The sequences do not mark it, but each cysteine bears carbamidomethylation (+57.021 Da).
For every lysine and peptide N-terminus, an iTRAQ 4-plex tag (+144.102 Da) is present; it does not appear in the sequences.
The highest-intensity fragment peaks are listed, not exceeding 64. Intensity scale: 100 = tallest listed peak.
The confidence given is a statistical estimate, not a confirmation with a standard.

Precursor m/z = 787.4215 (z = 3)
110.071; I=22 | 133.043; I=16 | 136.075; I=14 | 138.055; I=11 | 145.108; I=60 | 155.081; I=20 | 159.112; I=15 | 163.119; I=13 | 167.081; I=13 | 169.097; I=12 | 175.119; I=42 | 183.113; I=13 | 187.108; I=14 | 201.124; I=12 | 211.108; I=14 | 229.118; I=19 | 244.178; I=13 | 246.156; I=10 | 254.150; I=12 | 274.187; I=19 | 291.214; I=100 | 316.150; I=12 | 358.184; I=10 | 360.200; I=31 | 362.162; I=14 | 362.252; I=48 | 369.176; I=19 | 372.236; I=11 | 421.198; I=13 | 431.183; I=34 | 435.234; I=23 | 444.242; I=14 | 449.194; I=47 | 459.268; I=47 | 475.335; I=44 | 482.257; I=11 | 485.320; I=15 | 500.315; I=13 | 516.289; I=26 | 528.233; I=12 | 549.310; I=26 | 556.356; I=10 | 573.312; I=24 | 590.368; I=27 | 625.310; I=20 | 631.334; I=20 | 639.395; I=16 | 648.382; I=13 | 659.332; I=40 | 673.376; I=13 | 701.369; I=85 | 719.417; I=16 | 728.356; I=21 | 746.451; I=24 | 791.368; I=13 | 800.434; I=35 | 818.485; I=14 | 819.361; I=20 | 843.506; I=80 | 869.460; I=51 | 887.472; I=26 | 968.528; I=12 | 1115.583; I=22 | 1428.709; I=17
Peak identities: 145.108 = tag ion, 155.081 = int PG, 159.112 = int VS-CO, 169.097 = int VS-H2O, 187.108 = int VS, 201.124 = int VE-CO, 211.108 = int VE-H2O, 229.118 = int VE, 254.150 = int PGV, 274.187 = y1-NH3, 291.214 = y1, 316.150 = int SVE, 360.200 = b2, 362.252 = y2, 369.176 = int PGVD, 459.268 = b3, 475.335 = y3, 482.257 = int PGVDL, 516.289 = b4, 573.312 = b5, 590.368 = y4, 673.376 = a6, 701.369 = b6, 746.451 = y6, 800.434 = b7, 843.506 = y7, 869.460 = b8-H2O, 887.472 = b8, 968.528 = b9-H2O, 1115.583 = b10
Best match: SQVGGQVSVEVDSTPGVDLAK, 0.99
PTMs: only the fixed ones
Calculated monoisotopic mass: 2359.2475 Da
Matched intensity: 60%
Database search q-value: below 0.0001
Taxon: Mus musculus
Observed mass: 2359.243 Da

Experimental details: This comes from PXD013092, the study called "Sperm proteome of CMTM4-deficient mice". Source organism: Mus musculus. Sample details: material: sperm; itraq mix: Cmtm4 knockout and wild type. The protein sample was treated with trypsin for digestion. What were the spectra measured on? Q Exactive.